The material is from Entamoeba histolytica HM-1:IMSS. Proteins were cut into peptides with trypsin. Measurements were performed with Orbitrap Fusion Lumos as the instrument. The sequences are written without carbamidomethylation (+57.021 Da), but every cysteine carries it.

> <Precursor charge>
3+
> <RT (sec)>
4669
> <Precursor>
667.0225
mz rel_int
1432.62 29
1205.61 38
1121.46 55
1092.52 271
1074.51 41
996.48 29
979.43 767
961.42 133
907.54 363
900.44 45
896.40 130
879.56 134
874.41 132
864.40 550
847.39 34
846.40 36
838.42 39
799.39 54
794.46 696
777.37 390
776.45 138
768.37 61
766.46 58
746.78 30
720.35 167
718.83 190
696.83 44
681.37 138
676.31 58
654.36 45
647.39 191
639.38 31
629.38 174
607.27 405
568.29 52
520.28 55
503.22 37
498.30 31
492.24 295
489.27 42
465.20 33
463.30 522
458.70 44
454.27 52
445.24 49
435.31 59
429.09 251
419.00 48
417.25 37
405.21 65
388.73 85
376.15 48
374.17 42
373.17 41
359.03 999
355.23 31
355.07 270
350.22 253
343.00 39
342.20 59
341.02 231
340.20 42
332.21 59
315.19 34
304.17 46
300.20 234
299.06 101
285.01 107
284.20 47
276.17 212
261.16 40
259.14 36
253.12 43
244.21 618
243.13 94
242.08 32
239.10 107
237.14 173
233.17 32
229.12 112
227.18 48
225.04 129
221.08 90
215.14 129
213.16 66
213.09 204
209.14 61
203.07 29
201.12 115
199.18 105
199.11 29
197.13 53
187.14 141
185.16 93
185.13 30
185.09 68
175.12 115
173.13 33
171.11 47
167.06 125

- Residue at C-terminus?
  It is arginine (R).

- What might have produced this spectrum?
  HVLIPSFLIDSGIDSETR
ID confidence: 0.99
Lower-ranked matches: none in contention

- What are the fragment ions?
  979.43  y9
794.46  b7
864.40  y8
463.30  b4
607.27  y5
777.37  y7
907.54  b8
492.24  y4
1092.52  y10
350.22  b3
276.17  y2
647.39  b6
629.38  b6-H2O
237.14  b2
720.35  y6
776.45  b7-H2O
961.42  y9-H2O
175.12  y1
201.12  internal ID-CO
229.12  internal ID
199.18  internal LI-CO
185.16  internal VL-CO
388.73  b7-H2O^2
185.09  internal PS
213.16  internal VL
405.21  y3
209.14  a2
342.20  internal LID
332.21  b3-H2O
435.31  a4
766.46  a7
454.27  b8^2
445.24  internal IPSF
227.18  internal LI
171.11  internal GI
489.27  internal FLID
373.17  internal IDSG
1074.51  y10-H2O
261.16  internal FL
259.14  y2-NH3
846.40  y8-H2O
847.39  y8-NH3
315.19  b6-H2O^2
233.17  internal FL-CO
203.07  internal DS